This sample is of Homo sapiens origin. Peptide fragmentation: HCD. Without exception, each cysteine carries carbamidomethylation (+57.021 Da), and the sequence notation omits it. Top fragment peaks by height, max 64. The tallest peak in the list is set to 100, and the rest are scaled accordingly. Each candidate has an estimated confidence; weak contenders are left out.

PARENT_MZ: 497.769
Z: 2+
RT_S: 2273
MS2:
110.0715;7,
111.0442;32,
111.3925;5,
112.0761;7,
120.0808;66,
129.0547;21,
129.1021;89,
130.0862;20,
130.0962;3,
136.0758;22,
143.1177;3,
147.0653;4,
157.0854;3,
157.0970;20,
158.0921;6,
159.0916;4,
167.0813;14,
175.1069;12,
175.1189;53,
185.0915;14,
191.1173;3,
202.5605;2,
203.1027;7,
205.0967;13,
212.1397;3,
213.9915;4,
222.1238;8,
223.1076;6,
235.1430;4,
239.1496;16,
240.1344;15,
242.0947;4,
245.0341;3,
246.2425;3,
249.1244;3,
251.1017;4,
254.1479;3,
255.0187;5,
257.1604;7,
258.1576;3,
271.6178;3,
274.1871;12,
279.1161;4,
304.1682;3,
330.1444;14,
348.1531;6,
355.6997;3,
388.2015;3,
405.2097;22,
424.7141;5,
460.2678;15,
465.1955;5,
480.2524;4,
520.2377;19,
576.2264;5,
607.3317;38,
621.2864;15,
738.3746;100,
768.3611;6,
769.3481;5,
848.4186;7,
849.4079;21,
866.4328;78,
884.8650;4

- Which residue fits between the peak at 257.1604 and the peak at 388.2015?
  Peak-to-peak difference 131.0411; matches methionine (M), residue mass 131.0405.

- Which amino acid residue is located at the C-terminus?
  Arginine, symbol R.

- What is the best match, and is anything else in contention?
  KQMFWVR, 99%

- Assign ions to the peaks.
  immonium F 120.0808; y1-NH3 158.0921; immonium W 159.0916; y1 175.1189; b2-H2O 239.1496; b2-NH3 240.1344; b2 257.1604; y2 274.1871; int MF 279.1161; y4++ 304.1682; b3 388.2015; y3 460.2678; int MFW 465.1955; y4 607.3317; y5 738.3746; y6-NH3 849.4079; y6 866.4328

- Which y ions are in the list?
  y1, y2, y3, y4, y5 and y6.

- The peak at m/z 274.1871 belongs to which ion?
  The identity of the m/z 274.1871 peak is y2: the last 2 residues (VR), charge 1+.